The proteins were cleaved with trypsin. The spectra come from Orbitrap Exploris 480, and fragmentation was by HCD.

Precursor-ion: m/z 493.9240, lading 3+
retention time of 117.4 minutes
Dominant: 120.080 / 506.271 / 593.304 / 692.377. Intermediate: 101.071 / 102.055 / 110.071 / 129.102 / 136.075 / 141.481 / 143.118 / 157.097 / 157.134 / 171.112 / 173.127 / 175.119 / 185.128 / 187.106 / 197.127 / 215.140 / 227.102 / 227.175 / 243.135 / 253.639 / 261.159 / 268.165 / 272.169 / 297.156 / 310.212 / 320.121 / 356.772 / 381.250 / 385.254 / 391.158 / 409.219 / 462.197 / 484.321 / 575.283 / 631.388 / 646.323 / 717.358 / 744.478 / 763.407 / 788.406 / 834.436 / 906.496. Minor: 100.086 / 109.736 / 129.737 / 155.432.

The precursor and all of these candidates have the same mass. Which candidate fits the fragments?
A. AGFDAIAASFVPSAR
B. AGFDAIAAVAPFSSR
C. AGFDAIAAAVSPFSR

Answer: C (AGFDAIAAAVSPFSR). In terms of matched b and y ions, the counts are 8 for A, 10 for B and 14 for C.

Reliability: high, 99%
Annotation:
| m/z | ion |
|---|---|
| 175.119 | y1 |
| 409.219 | y3 |
| 506.271 | y4 |
| 253.639 | y4^2 |
| 593.304 | y5 |
| 297.156 | y5^2 |
| 692.377 | y6 |
| 763.407 | y7 |
| 834.436 | y8 |
| 391.158 | b4 |
| 462.197 | b5 |
| 575.283 | b6 |
| 646.323 | b7 |
| 717.358 | b8 |
| 101.071 | a2 |
| 143.118 | int AV-CO |
| 157.134 | int AI-CO |
| 171.112 | int AV |
| 185.128 | int AI |
| 187.106 | int VS |
| 120.080 | imm. F |